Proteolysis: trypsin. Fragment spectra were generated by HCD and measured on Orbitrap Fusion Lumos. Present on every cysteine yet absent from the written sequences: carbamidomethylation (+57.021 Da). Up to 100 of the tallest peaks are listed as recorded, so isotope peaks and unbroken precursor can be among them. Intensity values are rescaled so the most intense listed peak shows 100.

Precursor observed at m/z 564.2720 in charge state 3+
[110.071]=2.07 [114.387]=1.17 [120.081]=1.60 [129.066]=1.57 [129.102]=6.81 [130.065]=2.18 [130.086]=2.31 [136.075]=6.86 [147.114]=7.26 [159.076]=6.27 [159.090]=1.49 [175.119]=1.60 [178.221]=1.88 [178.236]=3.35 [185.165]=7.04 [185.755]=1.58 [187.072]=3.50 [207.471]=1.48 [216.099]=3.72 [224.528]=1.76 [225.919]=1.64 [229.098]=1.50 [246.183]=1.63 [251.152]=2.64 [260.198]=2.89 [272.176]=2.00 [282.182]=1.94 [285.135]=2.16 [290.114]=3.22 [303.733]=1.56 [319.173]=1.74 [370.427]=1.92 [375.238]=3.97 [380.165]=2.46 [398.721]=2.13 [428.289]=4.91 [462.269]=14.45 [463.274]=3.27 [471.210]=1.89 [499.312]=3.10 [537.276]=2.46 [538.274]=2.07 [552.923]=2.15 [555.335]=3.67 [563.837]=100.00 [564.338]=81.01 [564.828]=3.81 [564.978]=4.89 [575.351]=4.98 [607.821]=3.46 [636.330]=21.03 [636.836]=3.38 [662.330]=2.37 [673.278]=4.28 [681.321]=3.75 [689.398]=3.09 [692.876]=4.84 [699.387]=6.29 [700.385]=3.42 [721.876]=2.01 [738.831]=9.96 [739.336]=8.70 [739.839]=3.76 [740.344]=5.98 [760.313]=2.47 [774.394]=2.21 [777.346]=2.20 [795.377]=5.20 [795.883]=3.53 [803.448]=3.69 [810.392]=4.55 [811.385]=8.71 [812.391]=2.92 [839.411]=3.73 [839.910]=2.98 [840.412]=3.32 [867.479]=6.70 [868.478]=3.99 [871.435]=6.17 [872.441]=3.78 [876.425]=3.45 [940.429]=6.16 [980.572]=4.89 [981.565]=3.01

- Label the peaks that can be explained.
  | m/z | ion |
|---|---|
| 175.119 | y1 +R |
| 375.238 | y3 +VT |
| 462.269 | y4 +S |
| 575.351 | y5 +L |
| 689.398 | y6 +N |
| 803.448 | y7 +N |
| 285.135 | b2 +HF |
| 471.210 | b3 +W |
| 673.278 | b5 +SD |
| 760.313 | b6 +S |
| 110.071 | imm. H |
| 120.081 | imm. F |
| 159.090 | imm. W |
| 463.274 | y4 iso1 |

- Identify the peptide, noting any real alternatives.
  HFWSDSQNNLSVTR, probability 99%

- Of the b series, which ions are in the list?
  b2, b3, b5 and b6.